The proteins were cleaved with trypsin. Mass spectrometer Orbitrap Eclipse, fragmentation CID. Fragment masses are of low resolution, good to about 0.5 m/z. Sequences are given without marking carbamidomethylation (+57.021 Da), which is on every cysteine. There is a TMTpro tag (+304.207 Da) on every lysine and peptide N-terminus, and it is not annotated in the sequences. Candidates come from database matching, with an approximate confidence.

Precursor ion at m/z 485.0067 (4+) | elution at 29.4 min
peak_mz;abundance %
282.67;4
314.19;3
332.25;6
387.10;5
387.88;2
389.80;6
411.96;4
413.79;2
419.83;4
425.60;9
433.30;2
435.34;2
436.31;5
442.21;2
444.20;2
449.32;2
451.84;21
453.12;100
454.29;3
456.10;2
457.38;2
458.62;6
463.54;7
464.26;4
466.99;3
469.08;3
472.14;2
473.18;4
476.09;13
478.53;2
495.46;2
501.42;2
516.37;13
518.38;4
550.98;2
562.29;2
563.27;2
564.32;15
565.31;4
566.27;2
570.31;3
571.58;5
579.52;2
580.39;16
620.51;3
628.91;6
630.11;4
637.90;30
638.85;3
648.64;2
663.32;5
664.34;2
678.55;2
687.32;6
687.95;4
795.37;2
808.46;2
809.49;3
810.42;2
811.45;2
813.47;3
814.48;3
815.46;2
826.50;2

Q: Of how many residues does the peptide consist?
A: 11 residues long.

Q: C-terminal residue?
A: K, that is, lysine.

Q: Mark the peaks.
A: 451.84 is y(5)++; 516.37 is y(6)++; 580.39 is y(7)++; 637.90 is y(8)++; 425.60 is y(8)+++; 436.31 is b(1)+; 564.32 is b(2)+; 663.32 is b(3)+; 565.31 is b(2)+ isotope; 664.34 is b(3)+ isotope

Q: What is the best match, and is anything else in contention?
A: MQVDQEEGHQK
How sure: 99%

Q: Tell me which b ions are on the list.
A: b1, b2 and b3.